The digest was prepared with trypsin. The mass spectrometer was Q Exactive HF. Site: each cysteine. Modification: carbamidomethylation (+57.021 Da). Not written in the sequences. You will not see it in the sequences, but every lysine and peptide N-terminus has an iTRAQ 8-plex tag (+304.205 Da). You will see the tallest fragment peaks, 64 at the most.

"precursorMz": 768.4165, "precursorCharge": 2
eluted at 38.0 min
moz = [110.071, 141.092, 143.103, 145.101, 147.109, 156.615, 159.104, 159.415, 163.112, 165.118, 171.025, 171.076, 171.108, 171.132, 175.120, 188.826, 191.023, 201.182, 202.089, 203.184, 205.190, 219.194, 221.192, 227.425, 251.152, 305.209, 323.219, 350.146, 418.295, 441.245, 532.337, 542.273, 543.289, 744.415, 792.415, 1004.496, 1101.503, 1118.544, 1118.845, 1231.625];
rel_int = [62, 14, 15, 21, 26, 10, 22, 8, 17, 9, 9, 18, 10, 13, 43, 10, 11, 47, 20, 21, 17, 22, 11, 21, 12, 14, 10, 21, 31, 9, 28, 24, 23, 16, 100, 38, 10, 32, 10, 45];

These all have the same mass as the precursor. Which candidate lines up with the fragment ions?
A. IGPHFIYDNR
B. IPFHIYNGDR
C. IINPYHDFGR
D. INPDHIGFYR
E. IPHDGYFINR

INPDHIGFYR, listed as D. The number of matched b and y ions is 3 for A, 3 for B, 3 for C, 9 for D and 3 for E.

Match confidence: 0.98
Peak identities: 110.071 -> imm(H) | 175.120 -> y1 | 251.152 -> internal HI | 350.146 -> internal PDH | 418.295 -> b1 | 441.245 -> b5++ | 532.337 -> b2 | 542.273 -> y4 | 744.415 -> b4 | 792.415 -> y6 | 1004.496 -> y8 | 1101.503 -> y9-NH3 | 1118.544 -> y9